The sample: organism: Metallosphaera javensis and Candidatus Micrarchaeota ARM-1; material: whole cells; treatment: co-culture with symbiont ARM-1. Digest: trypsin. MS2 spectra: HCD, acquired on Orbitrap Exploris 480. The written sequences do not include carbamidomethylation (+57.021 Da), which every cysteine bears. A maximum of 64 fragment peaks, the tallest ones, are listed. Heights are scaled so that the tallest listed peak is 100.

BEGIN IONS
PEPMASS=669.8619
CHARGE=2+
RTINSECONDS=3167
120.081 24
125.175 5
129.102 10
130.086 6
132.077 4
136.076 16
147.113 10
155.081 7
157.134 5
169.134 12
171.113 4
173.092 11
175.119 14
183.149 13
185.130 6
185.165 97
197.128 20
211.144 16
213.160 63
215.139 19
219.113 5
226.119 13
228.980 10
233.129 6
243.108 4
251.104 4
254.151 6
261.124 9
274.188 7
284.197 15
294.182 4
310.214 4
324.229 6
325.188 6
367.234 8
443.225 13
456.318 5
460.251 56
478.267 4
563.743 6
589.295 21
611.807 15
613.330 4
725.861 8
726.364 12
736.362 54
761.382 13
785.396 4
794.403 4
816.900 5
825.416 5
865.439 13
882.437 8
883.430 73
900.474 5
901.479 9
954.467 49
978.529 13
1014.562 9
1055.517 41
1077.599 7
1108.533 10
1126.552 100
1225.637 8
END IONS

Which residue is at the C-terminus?
Arginine (R).

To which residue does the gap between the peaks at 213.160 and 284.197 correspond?
Spacing 71.037 -> alanine (A), residue mass 71.037.

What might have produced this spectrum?
* IVATAFFEPSTR	strong, 90%

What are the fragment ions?
120.08 (F immonium), 155.08 (int AT-H2O), 171.11 (int VA), 173.09 (int AT), 175.12 (y1), 185.17 (a2), 213.16 (b2), 219.11 (int AF), 284.20 (b3), 367.23 (b4-H2O), 443.23 (y4-NH3), 460.25 (y4), 589.30 (y5), 736.36 (y6), 883.43 (y7), 954.47 (y8), 1055.52 (y9), 1108.53 (y10-H2O), 1126.55 (y10)

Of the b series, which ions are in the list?
b2 and b3.

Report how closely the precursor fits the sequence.
The error is +8.4 ppm, given a calculated m/z of 669.8563.

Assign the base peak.
The ion y10 accounts for m/z 1126.552: the last 10 residues (ATAFFEPSTR), charge 1+.